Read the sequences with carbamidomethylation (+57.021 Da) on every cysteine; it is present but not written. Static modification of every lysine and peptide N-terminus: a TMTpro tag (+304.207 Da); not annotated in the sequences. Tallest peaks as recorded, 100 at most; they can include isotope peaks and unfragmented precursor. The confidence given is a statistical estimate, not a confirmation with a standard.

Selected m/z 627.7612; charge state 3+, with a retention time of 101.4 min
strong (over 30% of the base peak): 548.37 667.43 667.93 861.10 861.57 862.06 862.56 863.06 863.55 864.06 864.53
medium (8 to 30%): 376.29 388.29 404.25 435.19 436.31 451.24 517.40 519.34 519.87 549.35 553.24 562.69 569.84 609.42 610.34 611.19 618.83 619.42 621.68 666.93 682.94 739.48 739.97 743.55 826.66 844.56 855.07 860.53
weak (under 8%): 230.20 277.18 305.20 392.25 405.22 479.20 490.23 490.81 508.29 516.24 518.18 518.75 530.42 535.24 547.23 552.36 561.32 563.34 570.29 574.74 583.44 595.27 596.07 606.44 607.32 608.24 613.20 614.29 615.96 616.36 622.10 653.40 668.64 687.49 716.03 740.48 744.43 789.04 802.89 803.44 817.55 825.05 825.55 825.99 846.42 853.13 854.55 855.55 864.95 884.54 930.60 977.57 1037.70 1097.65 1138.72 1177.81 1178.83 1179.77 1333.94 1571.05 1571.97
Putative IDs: {"VLLLTGKPK": "99%"}
Modified residues: only the fixed ones | Calculated monoisotopic mass: 1880.2644 Da | Matched intensity: 27% | Backbone bonds with an ion: 6 of 8 | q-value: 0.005 | Measured neutral mass: 1880.262 Da | Residues whose order the peaks leave open: G6-K7
Annotation: 451.24 is y1 +K, 548.37 is y2 +P, 1037.70 is y4 +GK, 519.34 is y4++, 1138.72 is y5 +T, 569.84 is y5++, 682.94 is y7++ +LL, 739.48 is y8++ +L, 404.25 is b1 +V, 517.40 is b2 +L, 743.55 is b4 +LL, 844.56 is b5 +T, 1333.94 is b7 +GK, 667.43 is b7++, 716.03 is b8++ +P, 530.42 is y2-H2O, 376.29 is a1, 405.22 is b1 iso1, 549.35 is y2 iso1, 744.43 is b4 iso1

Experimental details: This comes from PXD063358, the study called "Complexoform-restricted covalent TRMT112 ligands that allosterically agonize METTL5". The biological source of the sample is Homo sapiens. Proteolytic enzyme: trypsin. Fragmentation method: CID. Fragment m/z values are accurate only to about 0.5.